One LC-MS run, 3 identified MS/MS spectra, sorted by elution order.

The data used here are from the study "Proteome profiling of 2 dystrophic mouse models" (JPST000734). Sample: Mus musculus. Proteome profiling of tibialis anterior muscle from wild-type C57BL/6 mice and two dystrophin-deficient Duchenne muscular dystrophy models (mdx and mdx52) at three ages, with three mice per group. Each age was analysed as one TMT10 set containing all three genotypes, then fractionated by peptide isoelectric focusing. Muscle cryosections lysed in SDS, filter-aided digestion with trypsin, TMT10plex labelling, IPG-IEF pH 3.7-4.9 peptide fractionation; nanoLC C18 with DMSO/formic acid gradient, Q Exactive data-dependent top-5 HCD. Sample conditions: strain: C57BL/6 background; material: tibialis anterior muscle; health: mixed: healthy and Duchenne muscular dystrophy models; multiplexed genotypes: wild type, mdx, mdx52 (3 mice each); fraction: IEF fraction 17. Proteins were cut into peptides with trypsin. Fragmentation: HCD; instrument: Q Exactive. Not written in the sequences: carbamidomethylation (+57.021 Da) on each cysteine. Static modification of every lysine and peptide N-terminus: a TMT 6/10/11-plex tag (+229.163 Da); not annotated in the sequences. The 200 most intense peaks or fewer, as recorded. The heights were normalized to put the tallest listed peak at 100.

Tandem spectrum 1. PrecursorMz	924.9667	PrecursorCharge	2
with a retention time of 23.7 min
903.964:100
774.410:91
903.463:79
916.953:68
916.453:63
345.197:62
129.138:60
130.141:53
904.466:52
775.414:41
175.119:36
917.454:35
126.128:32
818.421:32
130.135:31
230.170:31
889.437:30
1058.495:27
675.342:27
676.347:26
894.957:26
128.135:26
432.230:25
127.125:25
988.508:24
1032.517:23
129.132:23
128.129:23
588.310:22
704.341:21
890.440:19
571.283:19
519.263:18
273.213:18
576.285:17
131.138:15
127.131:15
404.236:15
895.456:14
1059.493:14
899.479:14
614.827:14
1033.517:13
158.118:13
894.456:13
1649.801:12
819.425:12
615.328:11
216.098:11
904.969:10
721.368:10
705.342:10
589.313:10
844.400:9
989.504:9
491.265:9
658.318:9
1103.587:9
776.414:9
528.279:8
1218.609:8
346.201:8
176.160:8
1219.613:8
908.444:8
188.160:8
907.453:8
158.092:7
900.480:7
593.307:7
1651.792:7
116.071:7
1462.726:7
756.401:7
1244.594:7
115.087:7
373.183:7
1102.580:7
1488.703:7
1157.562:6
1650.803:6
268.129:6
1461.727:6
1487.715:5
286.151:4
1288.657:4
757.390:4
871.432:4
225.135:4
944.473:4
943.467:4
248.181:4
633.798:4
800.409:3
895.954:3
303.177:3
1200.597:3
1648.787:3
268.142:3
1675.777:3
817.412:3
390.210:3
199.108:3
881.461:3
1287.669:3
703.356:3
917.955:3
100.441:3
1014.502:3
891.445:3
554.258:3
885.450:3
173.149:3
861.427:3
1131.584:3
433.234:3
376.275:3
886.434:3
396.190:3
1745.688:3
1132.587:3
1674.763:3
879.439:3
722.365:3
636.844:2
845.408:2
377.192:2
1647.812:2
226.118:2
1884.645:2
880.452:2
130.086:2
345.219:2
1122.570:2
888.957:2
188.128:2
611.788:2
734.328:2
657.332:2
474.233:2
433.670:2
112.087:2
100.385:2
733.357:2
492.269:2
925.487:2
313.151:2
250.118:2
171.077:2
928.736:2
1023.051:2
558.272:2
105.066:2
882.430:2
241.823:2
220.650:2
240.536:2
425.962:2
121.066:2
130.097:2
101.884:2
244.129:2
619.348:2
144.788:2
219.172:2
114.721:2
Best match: DSSGQ(deam)RVDVSPTSQR
Conf.: good, 90%
Mods: deamidation on Q5; Chemical formula: C71[13C]4H126N23[15N]O30; Explained intensity: 58%; Order not shown by the fragments: Q5-R6, P11-T12
Annotation:
| m/z | ion |
|---|---|
| 175.119 | y1 |
| 303.177 | y2 |
| 390.210 | y3 |
| 588.310 | y5 |
| 675.342 | y6 |
| 774.410 | y7 |
| 889.437 | y8 |
| 988.508 | y9 |
| 345.197 | b1 |
| 432.230 | b2 |
| 519.263 | b3 |
| 576.285 | b4 |
| 861.427 | b6 |
| 158.092 | y1-NH3 |
| 286.151 | y2-NH3 |
| 373.183 | y3-NH3 |
| 474.233 | y4-NH3 |
| 571.283 | y5-NH3 |
| 657.332 | y6-H2O |
| 658.318 | y6-NH3 |
| 756.401 | y7-H2O |
| 757.390 | y7-NH3 |
| 871.432 | y8-H2O |
| 1487.715 | y14-NH3 |
| 558.272 | b4-H2O |
| 844.400 | b6-NH3 |
| 943.467 | b7-NH3 |
| 1058.495 | b8-NH3 |
| 1157.562 | b9-NH3 |
| 1244.594 | b10-NH3 |
| 404.236 | a2 |
| 916.453 | precursor-NH3^2+ |
| 199.108 | internal-PT |
| 216.098 | internal-SQ |
| 112.087 | Imm-R-NH3 |
| 230.170 | whole tag |
| 126.128 | reporter ion |
| 127.125 | reporter ion |
| 127.131 | reporter ion |
| 128.129 | reporter ion |
| 128.135 | reporter ion |
| 129.132 | reporter ion |
| 129.138 | reporter ion |
| 130.135 | reporter ion |
| 130.141 | reporter ion |
| 131.138 | reporter ion |
| 346.201 | b1 M+1 |
| 433.234 | b2 M+1 |
| 589.313 | y5 M+1 |
| 775.414 | y7 M+1 |
| 776.414 | y7 M+2 |
| 845.408 | b6-NH3 M+1 |
| 890.440 | y8 M+1 |
| 891.445 | y8 M+2 |
| 916.953 | precursor-NH3^2+ M+1 |
| 917.454 | precursor-NH3^2+ M+2 |
| 917.955 | precursor-NH3^2+ M+3 |
| 944.473 | b7-NH3 M+1 |
| 989.504 | y9 M+1 |
| 1059.493 | b8-NH3 M+1 |

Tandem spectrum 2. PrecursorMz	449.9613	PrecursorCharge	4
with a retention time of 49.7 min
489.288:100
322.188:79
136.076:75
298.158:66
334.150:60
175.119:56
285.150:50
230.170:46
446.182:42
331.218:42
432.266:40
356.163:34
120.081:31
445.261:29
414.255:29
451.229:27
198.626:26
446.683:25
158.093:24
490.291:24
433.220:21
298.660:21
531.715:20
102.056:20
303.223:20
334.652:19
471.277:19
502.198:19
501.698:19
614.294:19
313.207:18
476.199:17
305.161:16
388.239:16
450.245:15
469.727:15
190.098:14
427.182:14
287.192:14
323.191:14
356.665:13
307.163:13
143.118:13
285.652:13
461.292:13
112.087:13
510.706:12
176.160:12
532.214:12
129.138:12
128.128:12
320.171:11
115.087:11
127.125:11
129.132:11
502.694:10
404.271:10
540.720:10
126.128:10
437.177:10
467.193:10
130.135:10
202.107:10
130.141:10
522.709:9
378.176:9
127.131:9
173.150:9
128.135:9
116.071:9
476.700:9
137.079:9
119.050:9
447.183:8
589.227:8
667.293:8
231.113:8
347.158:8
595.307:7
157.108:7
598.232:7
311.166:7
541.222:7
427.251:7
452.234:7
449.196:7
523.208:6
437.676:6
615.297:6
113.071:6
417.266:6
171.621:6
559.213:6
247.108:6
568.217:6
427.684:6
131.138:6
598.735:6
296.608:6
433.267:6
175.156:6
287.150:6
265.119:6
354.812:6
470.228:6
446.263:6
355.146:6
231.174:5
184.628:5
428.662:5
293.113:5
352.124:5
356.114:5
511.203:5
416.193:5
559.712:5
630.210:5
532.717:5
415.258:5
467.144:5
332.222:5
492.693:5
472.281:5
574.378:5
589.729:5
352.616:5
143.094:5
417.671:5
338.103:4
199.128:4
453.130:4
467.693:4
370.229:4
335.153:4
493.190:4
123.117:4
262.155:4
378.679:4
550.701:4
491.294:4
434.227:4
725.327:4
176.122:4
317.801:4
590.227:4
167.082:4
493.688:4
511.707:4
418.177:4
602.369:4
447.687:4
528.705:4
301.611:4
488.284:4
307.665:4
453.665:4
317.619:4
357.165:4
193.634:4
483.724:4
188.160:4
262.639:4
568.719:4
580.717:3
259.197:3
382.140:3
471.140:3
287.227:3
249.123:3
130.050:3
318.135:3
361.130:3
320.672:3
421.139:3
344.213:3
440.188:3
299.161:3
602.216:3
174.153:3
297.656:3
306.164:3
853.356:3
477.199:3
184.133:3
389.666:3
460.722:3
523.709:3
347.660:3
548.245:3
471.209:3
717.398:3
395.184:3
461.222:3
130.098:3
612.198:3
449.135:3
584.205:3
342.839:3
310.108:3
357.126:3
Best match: TTGLDEGLEYEFR plus a calcium ion in place of two protons (+37.947 Da), site not determined
Conf.: good, 90%
Annotation:
| m/z | ion |
|---|---|
| 175.119 | y1 |
| 322.188 | y2 |
| 614.294 | y4 |
| 476.199 | y7^2+ |
| 540.720 | y8^2+ |
| 598.232 | y9^2+ |
| 331.218 | b1 |
| 432.266 | b2 |
| 489.288 | b3 |
| 602.369 | b4 |
| 717.398 | b5 |
| 157.108 | y1-H2O |
| 158.093 | y1-NH3 |
| 305.161 | y2-NH3 |
| 433.220 | y3-H2O |
| 382.140 | y5-H2O^2+ |
| 467.193 | y7-H2O^2+ |
| 531.715 | y8-H2O^2+ |
| 589.227 | y9-H2O^2+ |
| 414.255 | b2-H2O |
| 471.277 | b3-H2O |
| 303.223 | a1 |
| 404.271 | a2 |
| 461.292 | a3 |
| 574.378 | a4 |
| 265.119 | internal-YE-CO |
| 293.113 | internal-YE |
| 338.103 | internal-GLE(ca) |
| 467.144 | internal-EGLE(ca) |
| 102.056 | Imm-E |
| 112.087 | Imm-R-NH3 |
| 120.081 | Imm-F |
| 136.076 | Imm-Y |
| 230.170 | whole tag |
| 126.128 | reporter ion |
| 127.125 | reporter ion |
| 127.131 | reporter ion |
| 128.128 | reporter ion |
| 128.135 | reporter ion |
| 129.132 | reporter ion |
| 129.138 | reporter ion |
| 130.135 | reporter ion |
| 130.141 | reporter ion |
| 131.138 | reporter ion |
| 137.079 | Imm-Y M+1 |
| 176.122 | y1 M+1 |
| 231.174 | whole tag M+1 |
| 306.164 | y2-NH3 M+1 |
| 323.191 | y2 M+1 |
| 332.222 | b1 M+1 |
| 415.258 | b2-H2O M+1 |
| 433.267 | b2 M+1 |
| 434.227 | y3-H2O M+1 |
| 467.693 | y7-H2O^2+ M+1 |
| 472.281 | b3-H2O M+1 |
| 476.700 | y7^2+ M+1 |
| 477.199 | y7^2+ M+2 |
| 490.291 | b3 M+1 |
| 491.294 | b3 M+2 |
| 532.214 | y8-H2O^2+ M+1 |
| 532.717 | y8-H2O^2+ M+2 |
| 541.222 | y8^2+ M+1 |
| 589.729 | y9-H2O^2+ M+1 |
| 590.227 | y9-H2O^2+ M+2 |
| 598.735 | y9^2+ M+1 |
| 615.297 | y4 M+1 |

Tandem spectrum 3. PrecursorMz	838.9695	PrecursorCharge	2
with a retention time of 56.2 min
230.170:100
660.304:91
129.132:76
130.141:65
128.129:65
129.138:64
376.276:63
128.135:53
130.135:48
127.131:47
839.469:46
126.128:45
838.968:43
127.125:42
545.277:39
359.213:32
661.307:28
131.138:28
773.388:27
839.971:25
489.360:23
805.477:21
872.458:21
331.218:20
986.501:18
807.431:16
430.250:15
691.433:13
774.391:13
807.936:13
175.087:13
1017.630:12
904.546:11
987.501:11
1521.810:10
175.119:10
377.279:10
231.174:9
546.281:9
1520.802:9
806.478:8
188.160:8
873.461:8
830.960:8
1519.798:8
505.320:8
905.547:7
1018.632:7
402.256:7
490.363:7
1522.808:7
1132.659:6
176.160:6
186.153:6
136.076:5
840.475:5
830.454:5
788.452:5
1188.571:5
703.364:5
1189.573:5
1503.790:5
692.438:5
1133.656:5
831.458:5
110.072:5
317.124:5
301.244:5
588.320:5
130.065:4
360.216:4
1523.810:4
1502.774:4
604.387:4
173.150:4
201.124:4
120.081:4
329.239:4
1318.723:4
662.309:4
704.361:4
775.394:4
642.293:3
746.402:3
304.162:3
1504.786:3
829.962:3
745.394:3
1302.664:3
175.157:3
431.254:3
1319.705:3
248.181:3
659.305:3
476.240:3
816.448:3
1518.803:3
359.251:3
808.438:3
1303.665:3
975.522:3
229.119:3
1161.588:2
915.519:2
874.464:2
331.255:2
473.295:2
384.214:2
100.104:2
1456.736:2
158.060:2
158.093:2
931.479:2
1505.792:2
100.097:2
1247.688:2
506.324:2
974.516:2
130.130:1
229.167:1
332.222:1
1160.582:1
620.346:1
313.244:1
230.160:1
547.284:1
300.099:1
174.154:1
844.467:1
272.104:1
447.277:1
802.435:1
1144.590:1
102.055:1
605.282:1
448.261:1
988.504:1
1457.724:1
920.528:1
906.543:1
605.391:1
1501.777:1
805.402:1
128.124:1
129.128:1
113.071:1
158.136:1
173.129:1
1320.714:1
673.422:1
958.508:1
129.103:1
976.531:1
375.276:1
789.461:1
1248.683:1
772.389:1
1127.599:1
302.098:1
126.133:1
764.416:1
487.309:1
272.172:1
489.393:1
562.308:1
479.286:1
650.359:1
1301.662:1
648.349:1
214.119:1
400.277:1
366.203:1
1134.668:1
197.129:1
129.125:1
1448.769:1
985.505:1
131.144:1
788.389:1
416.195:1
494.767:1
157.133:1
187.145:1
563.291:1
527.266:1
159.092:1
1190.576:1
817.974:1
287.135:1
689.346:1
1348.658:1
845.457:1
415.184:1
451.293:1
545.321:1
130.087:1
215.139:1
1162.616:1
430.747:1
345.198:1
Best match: EADDIVNW(ox)LK
Conf.: good, 90%
Mods: oxidation on W8; Chemical formula: C70[13C]8H123N15[15N]2O23; Explained intensity: 82%; Order not shown by the fragments: none
Annotation:
| m/z | ion |
|---|---|
| 376.276 | y1 |
| 489.360 | y2 |
| 691.433 | y3 |
| 805.477 | y4 |
| 904.546 | y5 |
| 1017.630 | y6 |
| 1132.659 | y7 |
| 1247.688 | y8 |
| 1318.723 | y9 |
| 359.213 | b1 |
| 430.250 | b2 |
| 545.277 | b3 |
| 660.304 | b4 |
| 773.388 | b5 |
| 872.458 | b6 |
| 986.501 | b7 |
| 1188.571 | b8 |
| 1301.662 | b9 |
| 359.251 | y1-NH3 |
| 673.422 | y3-H2O |
| 788.452 | y4-NH3 |
| 527.266 | b3-H2O |
| 642.293 | b4-H2O |
| 331.218 | a1 |
| 402.256 | a2 |
| 745.394 | a5 |
| 844.467 | a6 |
| 958.508 | a7 |
| 1160.582 | a8 |
| 829.962 | precursor-H2O^2+ |
| 830.454 | precursor-NH3^2+ |
| 838.968 | precursor^2+ |
| 201.124 | internal-DI-CO |
| 214.119 | internal-VN |
| 229.119 | internal-DI |
| 302.098 | internal-ADD |
| 317.124 | internal-NW(ox) |
| 415.184 | internal-ADDI |
| 416.195 | internal-VNW(ox) |
| 102.055 | Imm-E |
| 159.092 | Imm-W |
| 230.170 | whole tag |
| 126.128 | reporter ion |
| 126.133 | reporter ion |
| 127.125 | reporter ion |
| 127.131 | reporter ion |
| 128.124 | reporter ion |
| 128.129 | reporter ion |
| 128.135 | reporter ion |
| 129.125 | reporter ion |
| 129.128 | reporter ion |
| 129.132 | reporter ion |
| 129.138 | reporter ion |
| 130.130 | reporter ion |
| 130.135 | reporter ion |
| 130.141 | reporter ion |
| 131.138 | reporter ion |
| 131.144 | reporter ion |
| 231.174 | whole tag M+1 |
| 332.222 | a1 M+1 |
| 360.216 | b1 M+1 |
| 377.279 | y1 M+1 |
| 431.254 | b2 M+1 |
| 490.363 | y2 M+1 |
| 546.281 | b3 M+1 |
| 547.284 | b3 M+2 |
| 661.307 | b4 M+1 |
| 662.309 | b4 M+2 |
| 692.438 | y3 M+1 |
| 774.391 | b5 M+1 |
| 775.394 | b5 M+2 |
| 789.461 | y4-NH3 M+1 |
| 806.478 | y4 M+1 |
| 830.960 | precursor-NH3^2+ M+1 |
| 831.458 | precursor-NH3^2+ M+2 |
| 839.469 | precursor^2+ M+1 |
| 839.971 | precursor^2+ M+2 |
| 840.475 | precursor^2+ M+3 |
| 873.461 | b6 M+1 |
| 874.464 | b6 M+2 |
| 905.547 | y5 M+1 |
| 906.543 | y5 M+2 |
| 987.501 | b7 M+1 |
| 988.504 | b7 M+2 |
| 1018.632 | y6 M+1 |
| 1133.656 | y7 M+1 |
| 1134.668 | y7 M+2 |
| 1189.573 | b8 M+1 |
| 1190.576 | b8 M+2 |
| 1248.683 | y8 M+1 |